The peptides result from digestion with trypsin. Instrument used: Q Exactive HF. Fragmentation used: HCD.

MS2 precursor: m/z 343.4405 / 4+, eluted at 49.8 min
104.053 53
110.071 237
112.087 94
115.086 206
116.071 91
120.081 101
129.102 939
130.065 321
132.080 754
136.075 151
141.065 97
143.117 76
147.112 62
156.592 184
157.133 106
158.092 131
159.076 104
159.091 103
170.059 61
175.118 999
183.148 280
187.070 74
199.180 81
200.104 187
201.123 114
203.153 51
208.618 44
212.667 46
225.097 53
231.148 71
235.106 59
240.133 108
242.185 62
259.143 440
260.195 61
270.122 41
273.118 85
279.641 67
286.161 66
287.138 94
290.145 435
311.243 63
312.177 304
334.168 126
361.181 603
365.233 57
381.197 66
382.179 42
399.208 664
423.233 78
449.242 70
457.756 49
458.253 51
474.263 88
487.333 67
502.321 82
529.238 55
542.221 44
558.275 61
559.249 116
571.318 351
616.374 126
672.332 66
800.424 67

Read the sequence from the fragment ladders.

Precursor m/z 343.4405, charge 4+, neutral mass 1369.733 Da.

Beginning at water plus a proton (19.018), read the y ions from the C-terminus:
y1 175.118: +156.100 = R
y2 290.145: +115.027 = D
y3 361.181: +71.036 = A
y4 474.263: +113.082 = L/I
y5 571.318: +97.055 = P
Spacing between the final y ion and MH+: 799.42 = a stretch that the mass alone does not identify

b ions, from the N-terminus, starting at a proton (1.007):
b 559.249: +558.242 = a stretch that the mass alone does not identify
b 672.332: +113.083 = L/I
b 800.424: +128.092 = K

Partial sequence: [558.242 Da]LKPLADR. L stands for leucine or isoleucine, which have the same mass.

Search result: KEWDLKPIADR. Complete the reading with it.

Gap 558.242 -> KEWD (558.244)
Whole peptide: calculated 1369.735 Da, measured 1369.733.

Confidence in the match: 0.99
What each peak is: [(175.118, "y1"), (290.145, "y2"), (361.181, "y3"), (474.263, "y4"), (571.318, "y5"), (286.161, "y5++"), (559.249, "b4"), (672.332, "b5"), (800.424, "b6"), (449.242, "b7++"), (158.092, "y1-NH3"), (273.118, "y2-NH3"), (240.133, "b2-H2O"), (542.221, "b4-NH3"), (112.087, "imm(R-NH3)"), (159.091, "imm(W)")]